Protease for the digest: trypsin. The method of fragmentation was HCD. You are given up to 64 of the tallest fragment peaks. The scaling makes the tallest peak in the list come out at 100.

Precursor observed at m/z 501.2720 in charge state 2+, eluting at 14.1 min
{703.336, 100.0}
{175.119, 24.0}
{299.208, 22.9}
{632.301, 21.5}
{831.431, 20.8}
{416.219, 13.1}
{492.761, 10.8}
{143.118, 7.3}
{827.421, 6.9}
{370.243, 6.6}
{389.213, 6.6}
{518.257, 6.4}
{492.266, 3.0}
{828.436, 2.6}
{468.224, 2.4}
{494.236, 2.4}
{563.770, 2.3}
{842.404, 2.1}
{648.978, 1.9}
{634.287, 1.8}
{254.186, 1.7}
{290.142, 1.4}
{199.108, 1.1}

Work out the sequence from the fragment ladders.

Converting the precursor at m/z 501.2720 (2+) to neutral mass gives 1000.529 Da.

y ions read from the C-terminal end; the starting point is water plus a proton (19.018):
y1 175.119: +156.101 = R
y2 290.142: +115.023 = D
y3 389.213: +99.071 = V
y4 518.257: +129.044 = E
y5 632.301: +114.044 = N
y6 703.336: +71.035 = A
y7 831.431: +128.095 = K
Interval from the last y ion to the full peptide (MH+): 170.11 = a gap, perhaps A + V, or G + L/I

b ions read from the N-terminal end; the starting point is a proton (1.007):
b ion 299.208: +298.201 = unidentified residues
b ion 370.243: +71.035 = A
b ion 827.421: +457.178 = unidentified residues
Last b -> MH+ - H2O (whole peptide): 156.11 = R

Sequence with mass gaps: {170.11}KANEVDR.

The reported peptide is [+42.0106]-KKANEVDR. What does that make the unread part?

Gap 170.11 -> [+42.0106]-K (170.106)
The whole peptide comes to 1000.530 Da, against 1000.529 measured.

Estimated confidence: 99%
Peak assignments: [(703.336, "y6"), (175.119, "y1"), (299.208, "b2"), (632.301, "y5"), (831.431, "y7"), (416.219, "y7^2+"), (492.761, "prec-17^2+"), (143.118, "a1"), (827.421, "b7"), (370.243, "b3"), (389.213, "y3"), (518.257, "y4"), (492.266, "prec-18^2+"), (290.142, "y2")]